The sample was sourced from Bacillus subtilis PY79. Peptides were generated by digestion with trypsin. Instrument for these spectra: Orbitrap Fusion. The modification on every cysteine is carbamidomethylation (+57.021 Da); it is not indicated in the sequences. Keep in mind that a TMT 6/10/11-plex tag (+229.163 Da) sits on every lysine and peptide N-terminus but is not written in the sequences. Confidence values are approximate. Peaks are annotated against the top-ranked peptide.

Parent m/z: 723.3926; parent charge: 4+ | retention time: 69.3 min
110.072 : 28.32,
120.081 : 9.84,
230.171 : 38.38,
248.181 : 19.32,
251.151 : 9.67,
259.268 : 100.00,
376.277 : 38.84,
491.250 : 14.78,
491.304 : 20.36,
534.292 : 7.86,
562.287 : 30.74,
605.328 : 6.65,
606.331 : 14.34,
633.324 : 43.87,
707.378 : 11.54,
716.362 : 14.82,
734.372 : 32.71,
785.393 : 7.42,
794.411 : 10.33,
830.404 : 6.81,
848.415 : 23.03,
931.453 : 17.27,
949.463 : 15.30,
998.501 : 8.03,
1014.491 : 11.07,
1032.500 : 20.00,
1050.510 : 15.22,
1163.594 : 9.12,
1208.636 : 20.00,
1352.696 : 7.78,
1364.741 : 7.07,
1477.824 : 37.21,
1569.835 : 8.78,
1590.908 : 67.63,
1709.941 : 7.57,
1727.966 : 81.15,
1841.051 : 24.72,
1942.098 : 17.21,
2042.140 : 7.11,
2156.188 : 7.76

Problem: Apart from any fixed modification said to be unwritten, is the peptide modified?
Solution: Modifications to report: none.

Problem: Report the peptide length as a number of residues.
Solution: It contains 22 residues.

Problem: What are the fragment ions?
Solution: 110.072 = Imm-H, 120.081 = Imm-F, 230.171 = cleaved tag, 251.151 = internal LH, 376.277 = y1, 491.250 = b2, 491.304 = y2, 534.292 = a3, 562.287 = b3, 605.328 = a4, 606.331 = y3, 633.324 = b4, 707.378 = y4, 716.362 = b5-H2O, 734.372 = b5, 794.411 = y5, 830.404 = b6-H2O, 848.415 = b6, 931.453 = b7-H2O, 949.463 = b7, 998.501 = y7, 1032.500 = b8-H2O, 1050.510 = b8, 1163.594 = b9, 1208.636 = y9, 1364.741 = y10, 1477.824 = y11, 1590.908 = y12, 1727.966 = y13, 1841.051 = y14, 1942.098 = y15

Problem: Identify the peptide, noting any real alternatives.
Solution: TCAATNTTLHLIRPLGFSTDDK
Reliability: 99%

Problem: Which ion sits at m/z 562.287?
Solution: The peak at m/z 562.287 comes from b3, that is, the first 3 residues (TCA), charge 1+.

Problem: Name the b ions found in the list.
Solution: b2, b3, b4, b5, b6, b7, b8 and b9.